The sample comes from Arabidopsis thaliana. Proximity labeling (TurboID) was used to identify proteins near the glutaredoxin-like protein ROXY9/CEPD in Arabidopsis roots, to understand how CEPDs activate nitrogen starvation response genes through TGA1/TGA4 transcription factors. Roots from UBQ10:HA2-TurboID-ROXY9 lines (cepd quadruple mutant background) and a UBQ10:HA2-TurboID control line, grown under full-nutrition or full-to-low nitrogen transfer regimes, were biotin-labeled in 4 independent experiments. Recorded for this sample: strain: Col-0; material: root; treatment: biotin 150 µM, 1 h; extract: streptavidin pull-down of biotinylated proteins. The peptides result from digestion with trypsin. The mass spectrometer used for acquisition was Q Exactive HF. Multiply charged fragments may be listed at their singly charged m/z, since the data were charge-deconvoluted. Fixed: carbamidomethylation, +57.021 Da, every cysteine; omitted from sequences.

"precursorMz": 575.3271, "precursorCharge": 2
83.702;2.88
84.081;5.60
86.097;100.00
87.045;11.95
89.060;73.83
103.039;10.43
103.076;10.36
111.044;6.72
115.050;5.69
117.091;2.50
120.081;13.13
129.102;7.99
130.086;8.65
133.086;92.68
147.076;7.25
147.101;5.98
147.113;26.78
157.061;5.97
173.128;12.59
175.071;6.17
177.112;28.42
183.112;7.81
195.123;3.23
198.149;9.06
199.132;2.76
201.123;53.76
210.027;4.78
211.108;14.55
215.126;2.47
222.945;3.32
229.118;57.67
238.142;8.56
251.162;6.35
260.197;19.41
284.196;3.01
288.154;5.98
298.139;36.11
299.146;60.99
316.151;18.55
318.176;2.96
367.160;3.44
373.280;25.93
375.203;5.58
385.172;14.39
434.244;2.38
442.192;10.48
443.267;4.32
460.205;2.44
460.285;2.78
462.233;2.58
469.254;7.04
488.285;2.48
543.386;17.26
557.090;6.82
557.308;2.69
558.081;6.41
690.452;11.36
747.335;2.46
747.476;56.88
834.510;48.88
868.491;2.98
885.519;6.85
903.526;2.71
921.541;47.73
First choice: [+27.9949]-SISSGFGILLK
Assignment confidence: 0.65
Alternative assignments: S[+27.9949]ISSGFGILLK, probability 0.20
These differ only in where the modification sits.
Source protein: Mitochondrial phosphate carrier protein 3, mitochondrial (MPT3, Q9FMU6) | Location: 115-125 | Species: Arabidopsis thaliana
Annotated peaks (first sequence):
83.702;2.88 (n/a)
84.081;5.60 (immonium K-NH3)
86.097;100.00 (immonium L/I)
87.045;11.95 (n/a)
89.060;73.83 (n/a)
103.039;10.43 (n/a)
103.076;10.36 (n/a)
111.044;6.72 (n/a)
115.050;5.69 (n/a)
117.091;2.50 (n/a)
120.081;13.13 (immonium F)
129.102;7.99 (y1-H2O)
130.086;8.65 (y1-NH3)
133.086;92.68 (n/a)
147.076;7.25 (internal-SS-CO)
147.101;5.98 (n/a)
147.113;26.78 (y1)
157.061;5.97 (internal-SS-H2O)
173.128;12.59 (n/a)
175.071;6.17 (internal-SS)
177.112;28.42 (n/a)
183.112;7.81 (n/a)
195.123;3.23 (n/a)
198.149;9.06 (n/a)
199.132;2.76 (n/a)
201.123;53.76 (a2)
210.027;4.78 (n/a)
211.108;14.55 (b2-H2O)
215.126;2.47 (n/a)
222.945;3.32 (n/a)
229.118;57.67 (b2)
238.142;8.56 (n/a)
251.162;6.35 (n/a)
260.197;19.41 (y2)
284.196;3.01 (internal-GIL)
288.154;5.98 (a3)
298.139;36.11 (b3-H2O)
299.146;60.99 (n/a)
316.151;18.55 (b3)
318.176;2.96 (n/a)
367.160;3.44 (n/a)
373.280;25.93 (y3)
375.203;5.58 (internal-GFGI)
385.172;14.39 (b4-H2O)
434.244;2.38 (n/a)
442.192;10.48 (b5-H2O)
443.267;4.32 (n/a)
460.205;2.44 (b5)
460.285;2.78 (n/a)
462.233;2.58 (n/a)
469.254;7.04 (n/a)
488.285;2.48 (n/a)
543.386;17.26 (y5)
557.090;6.82 (n/a)
557.308;2.69 (n/a)
558.081;6.41 (n/a)
690.452;11.36 (y6)
747.335;2.46 (n/a)
747.476;56.88 (y7)
834.510;48.88 (y8)
868.491;2.98 (n/a)
885.519;6.85 (n/a)
903.526;2.71 (y9-H2O)
921.541;47.73 (y9)